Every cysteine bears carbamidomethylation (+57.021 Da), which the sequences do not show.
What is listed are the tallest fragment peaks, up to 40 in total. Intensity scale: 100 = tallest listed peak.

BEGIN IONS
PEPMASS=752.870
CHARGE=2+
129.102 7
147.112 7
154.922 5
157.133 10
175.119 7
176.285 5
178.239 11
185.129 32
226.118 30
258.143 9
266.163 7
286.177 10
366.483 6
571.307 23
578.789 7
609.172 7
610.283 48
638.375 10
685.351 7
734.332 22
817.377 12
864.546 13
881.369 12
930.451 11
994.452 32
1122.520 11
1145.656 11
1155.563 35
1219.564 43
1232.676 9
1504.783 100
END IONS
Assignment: LATPQIM[+15.9949]SNEEQK, probability 99%
PTMs: oxidation on M7 | Calculated monoisotopic mass: 1503.7239 Da | Protein's organism: Trichoplusia ni | Measured neutral mass: 1503.725 Da | Residues the ladder does not order: L1-A2, S8-Q12
Matched peaks: y10++ (610.283), y10 (1219.564), y10-CH4SO (1155.563), b2 (185.129), y8 (994.452), int PQ (226.118), y6 (734.332), y7 (881.369), y9 (1122.520), y8-CH4SO (930.451), a2 (157.133), b3 (286.177), y2-NH3 (258.143), y1 (147.112), y1-H2O (129.102)

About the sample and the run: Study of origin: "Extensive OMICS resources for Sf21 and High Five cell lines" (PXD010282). Species listed for the study: Spodoptera frugiperda and Trichoplusia ni. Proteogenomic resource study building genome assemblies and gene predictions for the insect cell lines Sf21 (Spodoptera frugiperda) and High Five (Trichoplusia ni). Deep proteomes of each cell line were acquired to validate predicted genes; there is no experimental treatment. Conditions of this sample: strain: High Five; material: cells; extract: tryptic peptides, high pH reversed-phase prefractionated; method: MaxQuant Andromeda peak list, HCD FTMS. Protease for the digest: trypsin. Fragments with a clear isotope pattern were recalculated as singly charged ions.